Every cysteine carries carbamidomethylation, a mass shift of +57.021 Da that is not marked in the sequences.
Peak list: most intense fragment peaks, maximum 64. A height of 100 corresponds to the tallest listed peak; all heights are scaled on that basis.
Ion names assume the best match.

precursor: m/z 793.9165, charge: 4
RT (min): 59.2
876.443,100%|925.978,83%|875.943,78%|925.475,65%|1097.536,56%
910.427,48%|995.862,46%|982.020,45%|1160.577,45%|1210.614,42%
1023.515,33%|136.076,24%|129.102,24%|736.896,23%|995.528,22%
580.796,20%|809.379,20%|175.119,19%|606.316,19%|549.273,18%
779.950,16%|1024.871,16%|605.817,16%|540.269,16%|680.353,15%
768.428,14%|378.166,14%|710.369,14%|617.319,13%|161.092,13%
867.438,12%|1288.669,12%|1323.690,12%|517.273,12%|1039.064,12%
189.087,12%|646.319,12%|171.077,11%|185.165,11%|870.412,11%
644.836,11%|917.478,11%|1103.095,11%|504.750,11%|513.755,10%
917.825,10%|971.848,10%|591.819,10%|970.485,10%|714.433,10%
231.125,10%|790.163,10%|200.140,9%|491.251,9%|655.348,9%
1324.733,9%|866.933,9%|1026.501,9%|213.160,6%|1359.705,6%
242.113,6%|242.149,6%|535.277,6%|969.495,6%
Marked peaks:
- y1, 175.119
- y4, 517.273
- y5, 646.319
- y6, 809.379
- y7, 910.427
- y8, 1023.515
- y9, 1160.577
- y10, 1288.669
- y10^2, 644.836
- y11, 1359.705
- y11^2, 680.353
- y12^2, 736.896
- y14^2, 875.943
- y15^2, 925.475
- y15^3, 617.319
- y16^2, 982.020
- y25^3, 971.848
- y26^3, 995.528
- b2, 189.087
- b8, 870.412
- b10, 1026.501
- b10^2, 513.755
- b11, 1097.536
- b11^2, 549.273
- b12, 1210.614
- b12^2, 605.817
- y14-18^2, 866.933
- y14-17^2, 867.438
- b2-18, 171.077
- b3-18, 242.113
- b10-18^2, 504.750
- b11-18^2, 540.269
- a2, 161.092
- internal LV-28, 185.165
- internal AK, 200.140
- internal LV, 213.160
- internal GAL, 242.149
- internal VYD, 378.166
- internal LVYD, 491.251
- immonium Y, 136.076
- b12^2 13C, 606.316
- y14^2 13C, 876.443
- y15^2 13C, 925.978
- y26^3 13C, 995.862
Likeliest peptide: TSAYYRGAVGALLVYDIAKHLTYENVER
Confidence: very strong, 99%
Other possibilities: none
Precursor mass error: +0.5 ppm
Order not shown by the fragments: T1-S2, Y4-A8, V9-G10, Y15-D16, N25-E27

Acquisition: The sample comes from Homo sapiens. Fragmented by HCD.